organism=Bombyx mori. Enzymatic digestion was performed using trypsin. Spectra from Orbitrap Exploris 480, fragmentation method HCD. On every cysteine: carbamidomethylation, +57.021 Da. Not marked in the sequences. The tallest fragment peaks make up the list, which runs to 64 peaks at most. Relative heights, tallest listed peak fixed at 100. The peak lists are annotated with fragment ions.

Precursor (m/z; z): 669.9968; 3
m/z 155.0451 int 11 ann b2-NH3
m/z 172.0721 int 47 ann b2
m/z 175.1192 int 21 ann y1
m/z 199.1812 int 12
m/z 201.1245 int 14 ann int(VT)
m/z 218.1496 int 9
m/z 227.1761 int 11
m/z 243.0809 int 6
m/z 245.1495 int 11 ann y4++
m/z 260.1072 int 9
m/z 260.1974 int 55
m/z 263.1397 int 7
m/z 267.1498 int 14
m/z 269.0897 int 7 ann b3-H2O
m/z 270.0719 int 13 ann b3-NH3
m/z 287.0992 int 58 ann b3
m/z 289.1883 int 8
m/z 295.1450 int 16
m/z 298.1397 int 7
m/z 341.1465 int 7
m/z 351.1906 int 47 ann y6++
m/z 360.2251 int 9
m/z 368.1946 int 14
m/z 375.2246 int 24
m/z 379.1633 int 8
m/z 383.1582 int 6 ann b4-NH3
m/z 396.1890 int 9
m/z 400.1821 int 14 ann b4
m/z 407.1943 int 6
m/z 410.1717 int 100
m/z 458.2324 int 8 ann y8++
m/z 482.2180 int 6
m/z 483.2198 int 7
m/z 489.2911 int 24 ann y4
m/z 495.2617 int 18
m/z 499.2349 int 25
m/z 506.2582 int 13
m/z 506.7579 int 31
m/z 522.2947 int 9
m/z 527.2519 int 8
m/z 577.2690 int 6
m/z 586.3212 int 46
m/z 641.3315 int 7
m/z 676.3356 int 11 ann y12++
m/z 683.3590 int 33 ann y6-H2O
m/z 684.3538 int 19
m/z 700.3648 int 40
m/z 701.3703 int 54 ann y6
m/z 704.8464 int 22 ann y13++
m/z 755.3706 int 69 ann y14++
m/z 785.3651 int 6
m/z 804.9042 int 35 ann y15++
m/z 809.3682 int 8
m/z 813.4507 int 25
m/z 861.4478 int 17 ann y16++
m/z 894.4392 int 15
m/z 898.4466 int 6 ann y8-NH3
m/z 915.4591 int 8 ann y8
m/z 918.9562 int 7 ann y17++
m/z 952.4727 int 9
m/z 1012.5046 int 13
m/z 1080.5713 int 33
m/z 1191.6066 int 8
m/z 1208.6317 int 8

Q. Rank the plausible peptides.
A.
#1 NGDLVTGSYSVVDPDGTRR, 0.99

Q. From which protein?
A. Larval cuticle protein (100101156, Q2F5V5), residues 56 to 74.